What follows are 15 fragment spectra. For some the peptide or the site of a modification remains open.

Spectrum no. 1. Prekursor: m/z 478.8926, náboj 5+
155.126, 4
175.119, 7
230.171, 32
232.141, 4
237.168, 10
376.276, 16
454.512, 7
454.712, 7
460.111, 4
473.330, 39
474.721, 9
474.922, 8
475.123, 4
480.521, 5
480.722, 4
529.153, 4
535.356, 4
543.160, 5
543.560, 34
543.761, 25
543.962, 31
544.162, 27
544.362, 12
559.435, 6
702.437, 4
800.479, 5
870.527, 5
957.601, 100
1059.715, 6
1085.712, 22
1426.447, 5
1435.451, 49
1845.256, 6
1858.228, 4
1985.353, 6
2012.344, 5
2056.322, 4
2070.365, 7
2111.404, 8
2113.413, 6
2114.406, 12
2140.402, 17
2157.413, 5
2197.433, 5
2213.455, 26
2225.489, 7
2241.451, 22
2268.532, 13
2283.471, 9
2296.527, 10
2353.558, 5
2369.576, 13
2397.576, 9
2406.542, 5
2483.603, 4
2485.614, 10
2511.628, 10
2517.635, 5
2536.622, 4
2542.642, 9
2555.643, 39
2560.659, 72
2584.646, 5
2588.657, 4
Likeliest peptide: not identified

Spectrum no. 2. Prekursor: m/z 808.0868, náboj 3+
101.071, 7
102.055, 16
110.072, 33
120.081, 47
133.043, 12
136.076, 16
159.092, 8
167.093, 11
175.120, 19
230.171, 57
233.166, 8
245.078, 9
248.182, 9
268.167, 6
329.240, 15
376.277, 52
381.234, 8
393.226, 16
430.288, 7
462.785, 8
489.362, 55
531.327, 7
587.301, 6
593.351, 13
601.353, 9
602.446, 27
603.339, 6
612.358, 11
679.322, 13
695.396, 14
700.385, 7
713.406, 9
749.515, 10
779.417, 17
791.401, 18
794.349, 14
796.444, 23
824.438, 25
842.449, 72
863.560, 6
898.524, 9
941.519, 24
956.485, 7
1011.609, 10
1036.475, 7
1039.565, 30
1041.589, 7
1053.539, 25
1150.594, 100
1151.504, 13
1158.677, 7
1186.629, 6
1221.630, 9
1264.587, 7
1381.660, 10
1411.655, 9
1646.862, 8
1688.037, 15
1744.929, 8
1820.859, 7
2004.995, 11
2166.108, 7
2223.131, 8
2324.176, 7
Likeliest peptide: unidentified

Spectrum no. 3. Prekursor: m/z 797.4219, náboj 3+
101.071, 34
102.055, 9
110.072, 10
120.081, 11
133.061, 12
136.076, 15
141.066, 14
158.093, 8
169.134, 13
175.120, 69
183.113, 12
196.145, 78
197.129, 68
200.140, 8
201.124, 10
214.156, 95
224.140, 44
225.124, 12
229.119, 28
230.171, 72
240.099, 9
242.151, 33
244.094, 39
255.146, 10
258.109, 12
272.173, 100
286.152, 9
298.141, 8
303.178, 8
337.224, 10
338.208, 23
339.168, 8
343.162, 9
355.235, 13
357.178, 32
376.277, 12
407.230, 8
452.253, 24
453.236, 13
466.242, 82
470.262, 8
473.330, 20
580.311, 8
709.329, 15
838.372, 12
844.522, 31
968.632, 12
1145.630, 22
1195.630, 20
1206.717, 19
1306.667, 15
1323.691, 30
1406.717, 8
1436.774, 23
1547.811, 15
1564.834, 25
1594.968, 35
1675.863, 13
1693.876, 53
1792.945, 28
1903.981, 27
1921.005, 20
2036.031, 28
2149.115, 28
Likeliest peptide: no confident match

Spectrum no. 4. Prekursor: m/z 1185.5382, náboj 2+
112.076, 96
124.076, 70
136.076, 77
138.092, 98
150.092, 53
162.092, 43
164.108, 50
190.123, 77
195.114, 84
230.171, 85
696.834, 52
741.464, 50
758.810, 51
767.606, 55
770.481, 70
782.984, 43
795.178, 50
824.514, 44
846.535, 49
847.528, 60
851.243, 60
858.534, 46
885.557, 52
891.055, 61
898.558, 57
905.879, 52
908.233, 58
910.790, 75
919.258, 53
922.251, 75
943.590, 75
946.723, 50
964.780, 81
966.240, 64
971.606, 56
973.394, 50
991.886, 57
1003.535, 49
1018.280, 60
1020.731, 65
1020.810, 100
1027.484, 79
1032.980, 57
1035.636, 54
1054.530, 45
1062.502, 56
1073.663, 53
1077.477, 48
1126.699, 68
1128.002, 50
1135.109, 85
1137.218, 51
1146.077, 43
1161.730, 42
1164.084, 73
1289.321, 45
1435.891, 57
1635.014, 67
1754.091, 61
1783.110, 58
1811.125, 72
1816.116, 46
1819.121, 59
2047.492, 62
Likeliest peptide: no confident match

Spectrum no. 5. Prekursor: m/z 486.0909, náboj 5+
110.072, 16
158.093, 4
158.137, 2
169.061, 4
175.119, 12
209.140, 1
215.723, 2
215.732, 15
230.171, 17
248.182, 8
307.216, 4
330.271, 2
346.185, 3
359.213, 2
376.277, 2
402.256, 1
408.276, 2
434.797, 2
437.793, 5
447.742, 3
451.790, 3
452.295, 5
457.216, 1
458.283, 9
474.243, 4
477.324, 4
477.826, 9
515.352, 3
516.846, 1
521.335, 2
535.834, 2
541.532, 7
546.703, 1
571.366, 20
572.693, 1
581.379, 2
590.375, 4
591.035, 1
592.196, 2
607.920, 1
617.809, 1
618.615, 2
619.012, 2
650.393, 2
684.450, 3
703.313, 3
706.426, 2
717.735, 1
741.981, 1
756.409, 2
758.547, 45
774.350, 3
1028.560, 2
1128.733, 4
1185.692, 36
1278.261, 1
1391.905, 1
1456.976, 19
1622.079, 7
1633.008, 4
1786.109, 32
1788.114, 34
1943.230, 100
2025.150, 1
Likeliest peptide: (tmt)-DFFFASSFK(tmt)GK(tmt)TK(tmt) (confidence 0.35)
Fragment annotation:
- y10+, 1788.11
- tag ion, 230.17
- y4-NH3++, 437.79
- y2+, 477.32
- y1+, 376.28
- y7++, 741.98

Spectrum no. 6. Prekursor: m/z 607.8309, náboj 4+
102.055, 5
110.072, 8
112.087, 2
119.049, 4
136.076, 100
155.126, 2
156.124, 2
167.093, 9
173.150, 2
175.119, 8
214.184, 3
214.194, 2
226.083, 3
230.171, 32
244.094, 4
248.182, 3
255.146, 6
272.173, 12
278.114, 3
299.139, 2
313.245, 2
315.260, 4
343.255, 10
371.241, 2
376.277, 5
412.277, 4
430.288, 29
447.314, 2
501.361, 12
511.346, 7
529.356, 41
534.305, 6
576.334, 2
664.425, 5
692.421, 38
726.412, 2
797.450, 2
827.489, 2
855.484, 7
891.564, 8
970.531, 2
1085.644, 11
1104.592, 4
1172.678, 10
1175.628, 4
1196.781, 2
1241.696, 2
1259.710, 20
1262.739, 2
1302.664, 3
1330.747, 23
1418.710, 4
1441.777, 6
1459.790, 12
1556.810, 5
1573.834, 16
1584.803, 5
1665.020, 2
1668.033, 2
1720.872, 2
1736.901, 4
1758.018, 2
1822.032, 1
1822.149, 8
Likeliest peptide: no peptide assigned

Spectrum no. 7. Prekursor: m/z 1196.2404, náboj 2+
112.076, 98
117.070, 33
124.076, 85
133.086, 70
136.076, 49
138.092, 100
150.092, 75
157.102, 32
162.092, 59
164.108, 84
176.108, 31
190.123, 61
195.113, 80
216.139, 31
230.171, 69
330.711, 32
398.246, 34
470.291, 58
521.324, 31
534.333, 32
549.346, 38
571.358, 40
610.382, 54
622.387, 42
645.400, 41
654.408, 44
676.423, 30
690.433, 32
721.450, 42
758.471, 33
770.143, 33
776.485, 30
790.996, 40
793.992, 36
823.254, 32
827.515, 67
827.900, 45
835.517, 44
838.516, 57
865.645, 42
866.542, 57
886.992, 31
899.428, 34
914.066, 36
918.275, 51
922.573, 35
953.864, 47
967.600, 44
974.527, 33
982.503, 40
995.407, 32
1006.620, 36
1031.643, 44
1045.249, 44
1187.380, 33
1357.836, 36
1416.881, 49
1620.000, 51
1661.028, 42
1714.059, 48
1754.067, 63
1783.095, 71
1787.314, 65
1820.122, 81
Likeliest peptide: no confident match

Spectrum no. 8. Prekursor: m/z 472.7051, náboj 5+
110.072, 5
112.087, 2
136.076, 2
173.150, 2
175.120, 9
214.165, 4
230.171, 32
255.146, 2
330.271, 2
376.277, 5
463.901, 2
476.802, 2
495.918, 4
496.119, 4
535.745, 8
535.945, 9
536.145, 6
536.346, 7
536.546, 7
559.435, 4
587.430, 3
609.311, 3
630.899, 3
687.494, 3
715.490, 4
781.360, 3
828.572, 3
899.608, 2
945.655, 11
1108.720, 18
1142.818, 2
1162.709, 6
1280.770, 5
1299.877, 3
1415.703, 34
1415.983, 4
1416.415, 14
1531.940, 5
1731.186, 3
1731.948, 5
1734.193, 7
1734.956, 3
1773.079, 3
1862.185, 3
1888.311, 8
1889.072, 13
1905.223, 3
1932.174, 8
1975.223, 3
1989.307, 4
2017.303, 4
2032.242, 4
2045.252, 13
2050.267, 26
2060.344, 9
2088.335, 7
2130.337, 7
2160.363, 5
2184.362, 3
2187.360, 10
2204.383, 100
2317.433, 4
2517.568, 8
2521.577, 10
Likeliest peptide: no confident match

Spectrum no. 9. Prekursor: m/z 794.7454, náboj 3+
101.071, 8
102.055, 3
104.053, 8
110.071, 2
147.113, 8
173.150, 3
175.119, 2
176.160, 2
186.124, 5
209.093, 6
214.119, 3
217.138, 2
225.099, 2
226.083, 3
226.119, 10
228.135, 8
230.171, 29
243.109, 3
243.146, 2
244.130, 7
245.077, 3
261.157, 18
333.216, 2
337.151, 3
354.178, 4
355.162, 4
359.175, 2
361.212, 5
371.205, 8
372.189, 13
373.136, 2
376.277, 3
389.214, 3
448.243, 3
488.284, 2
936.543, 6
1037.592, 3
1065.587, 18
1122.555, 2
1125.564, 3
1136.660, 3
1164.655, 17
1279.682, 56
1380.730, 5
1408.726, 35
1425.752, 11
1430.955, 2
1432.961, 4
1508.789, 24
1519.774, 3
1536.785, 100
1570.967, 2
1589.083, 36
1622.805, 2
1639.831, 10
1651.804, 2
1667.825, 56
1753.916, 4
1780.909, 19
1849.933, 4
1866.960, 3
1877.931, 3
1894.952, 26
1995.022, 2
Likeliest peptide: unknown

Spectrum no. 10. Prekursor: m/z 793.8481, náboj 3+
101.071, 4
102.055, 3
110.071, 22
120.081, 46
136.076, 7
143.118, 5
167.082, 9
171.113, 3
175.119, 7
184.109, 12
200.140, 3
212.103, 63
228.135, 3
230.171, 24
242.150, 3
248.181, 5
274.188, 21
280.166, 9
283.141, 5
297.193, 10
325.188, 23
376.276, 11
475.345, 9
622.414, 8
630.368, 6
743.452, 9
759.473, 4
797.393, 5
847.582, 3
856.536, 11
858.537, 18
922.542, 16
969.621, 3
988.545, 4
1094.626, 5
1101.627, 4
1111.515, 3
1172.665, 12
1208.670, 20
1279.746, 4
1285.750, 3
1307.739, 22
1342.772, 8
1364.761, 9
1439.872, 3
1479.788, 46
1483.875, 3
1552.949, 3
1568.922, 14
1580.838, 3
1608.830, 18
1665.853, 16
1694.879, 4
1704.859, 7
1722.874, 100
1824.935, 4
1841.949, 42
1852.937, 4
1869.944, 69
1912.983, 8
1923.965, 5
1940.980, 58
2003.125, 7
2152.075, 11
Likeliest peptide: no reliable match

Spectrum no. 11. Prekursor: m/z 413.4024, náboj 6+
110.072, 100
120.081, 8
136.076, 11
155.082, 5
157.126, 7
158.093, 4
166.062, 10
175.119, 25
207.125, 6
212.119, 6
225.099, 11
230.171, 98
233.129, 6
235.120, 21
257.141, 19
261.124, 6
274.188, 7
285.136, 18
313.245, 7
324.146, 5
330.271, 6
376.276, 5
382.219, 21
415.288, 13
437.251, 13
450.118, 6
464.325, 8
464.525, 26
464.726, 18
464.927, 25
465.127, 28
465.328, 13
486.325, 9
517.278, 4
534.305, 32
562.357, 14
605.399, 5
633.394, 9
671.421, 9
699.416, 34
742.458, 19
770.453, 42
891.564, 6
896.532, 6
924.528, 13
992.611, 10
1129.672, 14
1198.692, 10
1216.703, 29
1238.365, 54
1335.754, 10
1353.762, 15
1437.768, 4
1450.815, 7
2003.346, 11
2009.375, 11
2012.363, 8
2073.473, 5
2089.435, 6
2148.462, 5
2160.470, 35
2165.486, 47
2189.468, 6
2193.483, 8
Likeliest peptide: unassigned

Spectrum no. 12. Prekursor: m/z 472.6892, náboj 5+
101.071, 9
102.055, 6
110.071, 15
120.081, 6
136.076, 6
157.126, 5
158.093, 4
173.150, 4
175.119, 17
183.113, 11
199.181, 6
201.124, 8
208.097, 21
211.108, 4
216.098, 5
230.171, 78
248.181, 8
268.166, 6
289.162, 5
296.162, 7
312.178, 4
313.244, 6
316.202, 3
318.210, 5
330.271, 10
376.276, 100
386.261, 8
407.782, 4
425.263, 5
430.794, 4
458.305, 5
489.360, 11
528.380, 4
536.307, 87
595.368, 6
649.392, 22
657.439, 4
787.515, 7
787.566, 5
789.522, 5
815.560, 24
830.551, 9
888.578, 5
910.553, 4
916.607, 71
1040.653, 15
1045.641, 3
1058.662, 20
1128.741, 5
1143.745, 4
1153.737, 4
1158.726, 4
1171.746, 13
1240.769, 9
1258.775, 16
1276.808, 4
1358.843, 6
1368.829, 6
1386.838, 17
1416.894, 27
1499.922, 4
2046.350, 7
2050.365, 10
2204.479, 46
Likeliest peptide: unidentified

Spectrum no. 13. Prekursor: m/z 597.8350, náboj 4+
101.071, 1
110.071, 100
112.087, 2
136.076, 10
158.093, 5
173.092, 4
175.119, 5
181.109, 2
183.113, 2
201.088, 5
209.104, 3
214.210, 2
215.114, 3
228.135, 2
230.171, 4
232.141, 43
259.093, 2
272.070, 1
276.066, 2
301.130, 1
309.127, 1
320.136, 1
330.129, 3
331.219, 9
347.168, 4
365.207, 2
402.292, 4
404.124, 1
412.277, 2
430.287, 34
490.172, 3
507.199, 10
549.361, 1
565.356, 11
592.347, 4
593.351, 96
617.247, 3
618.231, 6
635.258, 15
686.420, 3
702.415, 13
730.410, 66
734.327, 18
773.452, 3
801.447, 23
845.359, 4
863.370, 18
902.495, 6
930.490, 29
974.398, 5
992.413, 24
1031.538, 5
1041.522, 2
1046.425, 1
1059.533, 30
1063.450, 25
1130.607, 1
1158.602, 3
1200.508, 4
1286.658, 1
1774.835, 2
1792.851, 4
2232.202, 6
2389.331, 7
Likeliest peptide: (tmt)-LSDTK(tmt)PNDNK(tmt)QNNGR (confidence 0.55)
Fragment annotation:
- y2+, 232.14
- b2+, 430.29
- y1+, 175.12
- y1-NH3+, 158.09
- a2+, 402.29
- tag ion, 230.17
- y2-NH3+, 215.11
- immonium R-NH3, 112.09
- b2-H2O+, 412.28
- immonium Q, 101.07

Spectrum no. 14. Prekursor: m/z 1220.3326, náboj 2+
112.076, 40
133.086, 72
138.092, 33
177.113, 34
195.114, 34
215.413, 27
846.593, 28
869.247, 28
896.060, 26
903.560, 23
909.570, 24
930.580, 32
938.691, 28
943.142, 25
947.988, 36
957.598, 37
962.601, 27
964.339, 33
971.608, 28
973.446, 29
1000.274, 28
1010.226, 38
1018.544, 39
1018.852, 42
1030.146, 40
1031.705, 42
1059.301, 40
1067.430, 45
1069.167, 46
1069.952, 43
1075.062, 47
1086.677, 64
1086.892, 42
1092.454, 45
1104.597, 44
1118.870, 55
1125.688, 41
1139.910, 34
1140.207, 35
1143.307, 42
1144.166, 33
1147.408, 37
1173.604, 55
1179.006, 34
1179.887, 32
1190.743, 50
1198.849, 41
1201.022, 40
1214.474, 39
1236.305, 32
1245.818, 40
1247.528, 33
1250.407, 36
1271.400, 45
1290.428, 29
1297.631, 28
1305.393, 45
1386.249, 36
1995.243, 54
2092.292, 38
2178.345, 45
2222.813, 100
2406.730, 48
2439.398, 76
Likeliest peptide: (tmt)-QIQK(tmt)AIIK(tmt)VLIQK(tmt) (confidence 0.60)
Fragment annotation:
- b9-H2O++, 846.59

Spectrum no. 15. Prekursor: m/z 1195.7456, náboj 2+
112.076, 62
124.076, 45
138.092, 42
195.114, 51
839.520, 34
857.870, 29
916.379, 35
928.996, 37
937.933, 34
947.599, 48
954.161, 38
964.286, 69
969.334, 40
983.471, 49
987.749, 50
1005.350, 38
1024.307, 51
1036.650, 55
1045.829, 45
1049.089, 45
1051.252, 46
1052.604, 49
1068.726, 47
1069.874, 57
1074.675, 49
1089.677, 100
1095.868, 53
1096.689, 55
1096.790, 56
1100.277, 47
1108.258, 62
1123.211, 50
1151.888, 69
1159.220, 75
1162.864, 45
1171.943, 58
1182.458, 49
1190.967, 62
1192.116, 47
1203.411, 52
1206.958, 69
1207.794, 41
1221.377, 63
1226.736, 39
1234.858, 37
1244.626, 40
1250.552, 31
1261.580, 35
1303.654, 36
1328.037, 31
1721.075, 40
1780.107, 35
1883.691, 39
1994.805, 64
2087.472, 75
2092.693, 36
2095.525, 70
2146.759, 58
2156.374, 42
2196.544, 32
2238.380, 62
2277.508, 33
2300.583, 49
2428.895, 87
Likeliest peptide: not identified

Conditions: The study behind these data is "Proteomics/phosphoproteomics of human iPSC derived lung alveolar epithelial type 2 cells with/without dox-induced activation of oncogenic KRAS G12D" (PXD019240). Sample: Homo sapiens. Digestion: trypsin. Instrument used: Q Exactive HF-X. Peaks come from MaxQuant's processed lists, in which most multiply charged fragments are given as 1+.